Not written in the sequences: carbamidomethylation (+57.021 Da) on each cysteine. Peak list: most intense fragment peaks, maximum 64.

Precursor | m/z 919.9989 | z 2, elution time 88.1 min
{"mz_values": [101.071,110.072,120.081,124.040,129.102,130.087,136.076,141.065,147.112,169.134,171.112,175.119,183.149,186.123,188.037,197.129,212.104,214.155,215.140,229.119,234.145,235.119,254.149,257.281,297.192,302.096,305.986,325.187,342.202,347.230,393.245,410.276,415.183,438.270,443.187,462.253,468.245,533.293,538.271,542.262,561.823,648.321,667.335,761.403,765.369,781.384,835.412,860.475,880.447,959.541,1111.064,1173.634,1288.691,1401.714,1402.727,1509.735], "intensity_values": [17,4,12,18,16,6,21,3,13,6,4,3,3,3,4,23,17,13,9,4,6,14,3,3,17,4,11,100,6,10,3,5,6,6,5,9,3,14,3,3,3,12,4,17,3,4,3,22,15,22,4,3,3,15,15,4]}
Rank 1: (+26.02)-LGQINDNVVVLDADLSK
Probability correct: 90%
Theoretical neutral mass: 1837.9785 Da | Cleavages seen: 14 of 16 | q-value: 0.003 | Species: Clostridioides difficile | Stretches of unproven order: L1-G2, N5-D6
Labelled peaks:
| m/z | ion |
|---|---|
| 147.112 | y1 |
| 234.145 | y2 |
| 347.230 | y3 |
| 462.253 | y4 |
| 533.293 | y5 |
| 648.321 | y6 |
| 761.403 | y7 |
| 860.475 | y8 |
| 959.541 | y9 |
| 1401.714 | y13 |
| 197.129 | b2 |
| 325.187 | b3 |
| 438.270 | b4 |
| 667.335 | b6 |
| 781.384 | b7 |
| 880.447 | b8 |
| 129.102 | y1-H2O |
| 130.087 | y1-NH3 |
| 1288.691 | b12-H2O |
| 169.134 | a2 |
| 297.192 | a3 |
| 410.276 | a4 |
| 229.119 | LD internal |
| 302.096 | DAD internal |
| 415.183 | LDAD internal |
| 443.187 | NDNV internal |
| 101.071 | imm(Q) |
| 1402.727 | y13 isotope |

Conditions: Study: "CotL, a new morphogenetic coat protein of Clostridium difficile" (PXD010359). This sample is of Clostridioides difficile 630 origin. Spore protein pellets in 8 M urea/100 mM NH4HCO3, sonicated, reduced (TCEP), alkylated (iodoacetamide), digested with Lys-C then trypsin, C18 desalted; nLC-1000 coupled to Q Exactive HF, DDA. Protein cleavage by trypsin. The fragmentation method was HCD, and the measurements were made on Q Exactive HF.